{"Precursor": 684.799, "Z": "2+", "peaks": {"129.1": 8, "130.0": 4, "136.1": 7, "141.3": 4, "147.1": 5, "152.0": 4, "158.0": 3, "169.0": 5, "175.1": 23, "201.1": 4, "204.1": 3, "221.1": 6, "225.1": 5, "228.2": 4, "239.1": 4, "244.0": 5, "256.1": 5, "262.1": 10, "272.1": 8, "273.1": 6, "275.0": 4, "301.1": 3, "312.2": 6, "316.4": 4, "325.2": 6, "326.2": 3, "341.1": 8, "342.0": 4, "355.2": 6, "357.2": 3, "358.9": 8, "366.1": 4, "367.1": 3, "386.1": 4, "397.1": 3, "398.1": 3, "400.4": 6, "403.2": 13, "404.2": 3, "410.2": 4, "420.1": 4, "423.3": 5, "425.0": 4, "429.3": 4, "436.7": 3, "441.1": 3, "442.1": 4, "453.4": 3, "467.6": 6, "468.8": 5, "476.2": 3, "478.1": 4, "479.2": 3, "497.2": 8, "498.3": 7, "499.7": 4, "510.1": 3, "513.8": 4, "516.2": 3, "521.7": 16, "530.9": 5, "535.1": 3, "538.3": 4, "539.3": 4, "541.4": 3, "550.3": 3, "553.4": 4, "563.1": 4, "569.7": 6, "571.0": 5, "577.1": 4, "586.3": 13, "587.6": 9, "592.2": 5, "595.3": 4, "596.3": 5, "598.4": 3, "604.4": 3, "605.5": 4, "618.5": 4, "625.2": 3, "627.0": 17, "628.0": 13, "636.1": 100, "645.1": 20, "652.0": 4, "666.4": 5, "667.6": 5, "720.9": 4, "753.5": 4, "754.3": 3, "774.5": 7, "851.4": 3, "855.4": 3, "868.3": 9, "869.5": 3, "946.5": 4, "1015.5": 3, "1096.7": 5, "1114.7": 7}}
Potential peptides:
  RVS(ph)GDGAQDLDR (99%)
Chemical formula: C50H86N19O24P; Calculated mass: 1367.5831 Da; Bonds covered: 6 of 11; Source protein: Insulin receptor substrate 2 (Irs2, P81122); Protein positions: 554-565; Taxon: Mus musculus; Residues whose order the peaks leave open: R1-V2, G4-D5, G6-Q8, L10-D11
Ions assigned:
m/z 636.1: precursor-H3PO4²⁺
m/z 175.1: y1
m/z 403.2: y3
m/z 868.3: b9-H3PO4
m/z 497.2: b5-H3PO4
m/z 129.1: a1
m/z 774.5: y7
m/z 1114.7: y11-H3PO4
m/z 325.2: b3-H3PO4
m/z 256.1: b2
m/z 423.3: b3
m/z 946.5: y9
m/z 228.2: a2
m/z 595.3: b5
m/z 625.2: b7-H3PO4
m/z 869.5: b9-H3PO4 13C
m/z 1015.5: y10-H3PO4
m/z 404.2: y3 13C
m/z 851.4: b8

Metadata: The specimen is from Mus musculus. Data were collected on Orbitrap Fusion Lumos. Low-resolution MS/MS; allow 0.5 m/z on fragment masses.